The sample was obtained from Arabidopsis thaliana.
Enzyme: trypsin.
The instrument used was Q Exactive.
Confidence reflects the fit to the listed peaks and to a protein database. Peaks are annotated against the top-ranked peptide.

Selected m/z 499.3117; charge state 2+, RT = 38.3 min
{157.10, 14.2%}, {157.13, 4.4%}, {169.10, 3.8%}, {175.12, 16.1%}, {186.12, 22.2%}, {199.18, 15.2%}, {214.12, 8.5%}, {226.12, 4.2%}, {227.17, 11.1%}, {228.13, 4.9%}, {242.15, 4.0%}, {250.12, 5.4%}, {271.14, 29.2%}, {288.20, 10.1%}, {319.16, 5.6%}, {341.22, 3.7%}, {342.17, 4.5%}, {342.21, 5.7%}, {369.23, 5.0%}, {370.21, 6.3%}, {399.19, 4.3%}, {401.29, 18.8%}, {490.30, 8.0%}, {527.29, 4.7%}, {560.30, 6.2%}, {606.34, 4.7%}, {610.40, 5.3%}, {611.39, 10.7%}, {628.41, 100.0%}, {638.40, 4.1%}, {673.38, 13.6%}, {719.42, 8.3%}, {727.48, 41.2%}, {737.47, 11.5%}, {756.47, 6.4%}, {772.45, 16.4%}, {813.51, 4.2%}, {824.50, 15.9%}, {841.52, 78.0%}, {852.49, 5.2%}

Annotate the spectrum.
y5 = 628.41; y7 = 841.52; y6 = 727.48; b3 = 271.14; internal VN-CO = 186.12; y3 = 401.29; y1 = 175.12; y7-NH3 = 824.50; internal LL-CO = 199.18; b2 = 157.10; internal LL = 227.17; y5-NH3 = 611.39; y2 = 288.20; internal VN = 214.12; precursor-H2O++ = 490.30; b4 = 370.21; a4 = 342.21; internal VQ = 228.13; internal NVQ = 342.17; internal QVL = 341.22

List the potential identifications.
GVNVQVLLR
Assignment confidence: strong
Next best: GVNVQVILR (very weak)
Mass alone cannot separate the I and L versions.

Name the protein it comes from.
Kinesin-like protein KIN-5C (KIN5C, P82266), residues 10 to 18; the same sequence is also encoded elsewhere (other genes: 7).

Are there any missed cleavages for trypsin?
Zero.